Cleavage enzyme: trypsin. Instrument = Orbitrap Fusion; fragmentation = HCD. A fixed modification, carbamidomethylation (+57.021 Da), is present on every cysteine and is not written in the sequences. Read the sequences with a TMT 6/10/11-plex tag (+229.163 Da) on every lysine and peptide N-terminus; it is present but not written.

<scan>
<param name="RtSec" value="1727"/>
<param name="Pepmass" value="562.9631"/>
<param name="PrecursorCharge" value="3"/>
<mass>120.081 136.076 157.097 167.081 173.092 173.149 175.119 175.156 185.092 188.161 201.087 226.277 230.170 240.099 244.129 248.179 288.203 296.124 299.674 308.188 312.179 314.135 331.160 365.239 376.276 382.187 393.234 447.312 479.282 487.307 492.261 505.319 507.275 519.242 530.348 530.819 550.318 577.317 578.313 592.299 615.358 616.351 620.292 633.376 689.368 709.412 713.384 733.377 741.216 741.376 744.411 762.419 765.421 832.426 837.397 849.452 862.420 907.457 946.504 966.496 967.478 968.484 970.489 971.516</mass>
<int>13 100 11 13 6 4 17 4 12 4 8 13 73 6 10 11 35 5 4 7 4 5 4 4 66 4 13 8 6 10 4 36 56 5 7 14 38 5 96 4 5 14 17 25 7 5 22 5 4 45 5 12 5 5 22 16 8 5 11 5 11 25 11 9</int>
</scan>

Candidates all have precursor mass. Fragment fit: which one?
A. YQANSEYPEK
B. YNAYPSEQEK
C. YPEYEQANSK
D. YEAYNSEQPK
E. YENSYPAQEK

Choice B (YNAYPSEQEK). How many b and y ions does each candidate match? 4 for A, 10 for B, 2 for C, 2 for D and 4 for E.

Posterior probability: 99%
Matched peaks: 136.08 [imm(Y)]; 578.31 [b3]; 230.17 [intact tag]; 376.28 [y1]; 507.28 [b2]; 741.38 [b4]; 550.32 [a3]; 505.32 [y2]; 633.38 [y3]; 713.38 [a4]; 849.45 [y5]; 616.35 [y3-NH3]; 167.08 [PS-H2O internal]; 393.23 [b1]; 762.42 [y4]; 185.09 [PS internal]; 157.10 [PS-CO internal]; 946.50 [y6]; 487.31 [y2-H2O]; 308.19 [y3-H2O 2+]; 479.28 [a2]; 296.12 [PSE-H2O internal]; 832.43 [y5-NH3]; 744.41 [y4-H2O]; 907.46 [b6-H2O]; 314.14 [PSE internal]; 365.24 [a1]